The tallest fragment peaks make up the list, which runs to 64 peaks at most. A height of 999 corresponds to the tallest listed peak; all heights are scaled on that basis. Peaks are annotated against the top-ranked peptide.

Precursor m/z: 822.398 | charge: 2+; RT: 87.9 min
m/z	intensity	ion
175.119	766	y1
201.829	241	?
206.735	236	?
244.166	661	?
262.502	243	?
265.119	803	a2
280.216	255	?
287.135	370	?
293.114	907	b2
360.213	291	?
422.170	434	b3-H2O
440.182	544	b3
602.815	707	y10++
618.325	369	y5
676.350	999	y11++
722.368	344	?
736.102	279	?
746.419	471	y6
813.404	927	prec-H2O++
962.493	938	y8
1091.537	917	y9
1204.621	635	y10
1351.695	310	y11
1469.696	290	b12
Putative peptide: EYFLETDKNTLDR, 99%
Theoretical neutral mass: 1642.7839 Da
Intensity explained: 77%
Bonds covered: 7 of 12
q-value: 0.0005
From protein: Heterodisulfide reductase subunit B (hdrB, O66718)
Position in protein: 105-117
Species: Aquifex aeolicus
Measured neutral mass: 1642.781 Da
Peptide ends: one end was not made by the enzyme

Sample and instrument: Organism: Aquifex aeolicus. The sample: strain: VF5; material: cells; medium: SME mineral medium with thiosulfate under H2/CO2; time: late exponential phase; extract: total protein extract (5% SDS), S-Trap digestion. Digestion of the proteins employed trypsin. Spectra were acquired by HCD fragmentation; the instrument was Q Exactive.